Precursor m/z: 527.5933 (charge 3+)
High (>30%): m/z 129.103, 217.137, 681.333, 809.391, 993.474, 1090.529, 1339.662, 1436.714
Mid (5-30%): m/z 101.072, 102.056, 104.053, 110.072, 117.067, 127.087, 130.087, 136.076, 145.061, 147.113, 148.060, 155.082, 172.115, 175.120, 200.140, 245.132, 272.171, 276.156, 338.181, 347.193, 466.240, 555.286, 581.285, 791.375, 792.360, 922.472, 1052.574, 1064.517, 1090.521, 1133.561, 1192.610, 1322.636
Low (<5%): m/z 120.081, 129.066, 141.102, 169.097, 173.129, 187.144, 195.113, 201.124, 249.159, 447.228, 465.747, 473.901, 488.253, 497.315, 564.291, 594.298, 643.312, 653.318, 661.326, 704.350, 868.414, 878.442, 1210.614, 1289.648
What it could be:
#1 SGPPDRPLNANDAKE (prob. 0.70)
#2 SLLSTTDSDVSQAEK (prob. 0.05)
#3 something else (prob. 0.25)
The fragments do not clearly separate these candidates.
Neutral mass: 1579.758 Da
Ion assignments (top candidate): 148.060: y1, 276.156: y2, 347.193: y3, 564.291: y10(2+), 1339.662: y12, 447.228: y12(3+), 1436.714: y13, 145.061: b2, 653.318: b13(2+), 555.286: y10-18(2+), 1322.636: y12-17, 661.326: y12-18(2+), 117.067: a2, 466.240: int. PPDR, 102.056: Imm-E

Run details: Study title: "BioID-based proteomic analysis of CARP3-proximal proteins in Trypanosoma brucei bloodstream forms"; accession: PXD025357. Sampled organism(s): Trypanosoma brucei. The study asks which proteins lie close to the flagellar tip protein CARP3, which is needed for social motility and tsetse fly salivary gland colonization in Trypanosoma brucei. Experimental condition: material: cells; time: bloodstream form. Digestion: trypsin. Instrument: Q Exactive. The peak lists were processed by MaxQuant, which moves fragments of known charge to their 1+ m/z.